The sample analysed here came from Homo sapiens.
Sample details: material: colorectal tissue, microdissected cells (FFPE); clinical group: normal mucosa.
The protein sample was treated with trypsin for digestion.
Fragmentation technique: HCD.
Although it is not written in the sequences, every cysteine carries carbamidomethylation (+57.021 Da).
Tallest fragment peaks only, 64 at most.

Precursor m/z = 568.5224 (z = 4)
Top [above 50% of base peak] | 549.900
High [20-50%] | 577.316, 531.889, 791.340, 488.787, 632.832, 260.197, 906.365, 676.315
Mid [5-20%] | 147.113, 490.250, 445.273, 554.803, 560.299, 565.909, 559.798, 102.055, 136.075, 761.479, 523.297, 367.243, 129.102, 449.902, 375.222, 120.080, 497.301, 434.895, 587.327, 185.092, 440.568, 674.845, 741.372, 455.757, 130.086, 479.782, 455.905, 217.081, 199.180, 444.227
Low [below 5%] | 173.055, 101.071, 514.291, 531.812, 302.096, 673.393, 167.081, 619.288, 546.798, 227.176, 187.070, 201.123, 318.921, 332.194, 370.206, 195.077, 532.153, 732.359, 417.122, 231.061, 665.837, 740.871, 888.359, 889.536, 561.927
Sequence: ILRQLHQSCQTDDGEDDLK (0.99)
Mods: only the fixed ones
Theoretical neutral mass: 2270.0597 Da
Precursor mass error: +0.3 ppm
Matched intensity: 50%
Bonds covered: 13 of 18
Source protein: COP9 signalosome complex subunit 2 (COPS2, P61201)
Protein positions: 171-189
Measured neutral mass: 2270.060 Da
Order not shown by the fragments: R3-H6, C9-Q10
Fragment ions: 147.113 (y1); 260.197 (y2); 375.222 (y3); 490.250 (y4); 619.288 (y5); 676.315 (y6); 791.340 (y7); 906.365 (y8); 227.176 (b2); 761.479 (b6); 889.536 (b7); 445.273 (b7^2); 488.787 (b8^2); 632.832 (b10^2); 455.905 (b11^3); 740.871 (b12^2); 129.102 (y1-18); 130.086 (y1-17); 888.359 (y8-18); 479.782 (b8-18^2); 559.798 (b9-18^2); 674.845 (b11-17^2); 732.359 (b12-17^2); 199.180 (a2); 173.055 (int DG); 187.070 (int GE); 217.081 (int TD); 231.061 (int DD); 302.096 (int DGE); 417.122 (int DDGE); 101.071 (immonium Q); 102.055 (immonium E); 560.299 (b9-18^2+i)